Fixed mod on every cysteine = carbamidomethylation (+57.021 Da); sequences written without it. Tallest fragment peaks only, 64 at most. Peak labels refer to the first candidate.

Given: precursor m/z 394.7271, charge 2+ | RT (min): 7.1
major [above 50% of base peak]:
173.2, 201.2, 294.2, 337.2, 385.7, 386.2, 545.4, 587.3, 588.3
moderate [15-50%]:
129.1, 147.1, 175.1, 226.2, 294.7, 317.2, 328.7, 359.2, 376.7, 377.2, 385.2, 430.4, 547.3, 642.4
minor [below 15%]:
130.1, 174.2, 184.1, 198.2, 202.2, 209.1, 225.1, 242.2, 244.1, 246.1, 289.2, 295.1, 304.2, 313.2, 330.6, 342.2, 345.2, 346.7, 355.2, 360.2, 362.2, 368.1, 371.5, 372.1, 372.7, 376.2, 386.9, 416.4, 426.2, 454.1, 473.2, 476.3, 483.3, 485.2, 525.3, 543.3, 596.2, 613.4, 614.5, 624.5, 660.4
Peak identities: y1 = 147.1 | y2 = 246.1 | y4 = 430.4 | y5 = 545.4 | y6 2+ = 337.2 | b2 = 244.1 | b3 = 359.2 | b5 = 543.3 | b6 = 642.4 | y1-H2O = 129.1 | b2-H2O = 226.2 | b5-H2O = 525.3 | b6-H2O = 624.5 | precursor-H2O 2+ = 385.7
Interpretation: DKDALVK
Probability correct: 0.98
Other possibilities: n/a
Chemical formula: C34H61N9O12; Calculated mass: 787.4440 Da; Explained intensity: 30%; Bonds covered: 5 of 6; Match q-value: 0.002; From protein: Fibronectin type-III domain-containing protein (AB1Y20_005162, A0AB34J5E3); Protein positions: 532-538; Neutral mass: 787.440 Da; Residues the ladder does not order: A4-L5

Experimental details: In terms of species, the sample is from Prymnesium parvum. Sample details: strain: 12B1; material: lyophilized cell pellet; extract: tryptic peptides (urea/SDS lysate). For digestion, trypsin was used. Mass spectrometer: Orbitrap Fusion. Fragmentation method: CID. Fragment masses are of low resolution, good to about 0.5 m/z.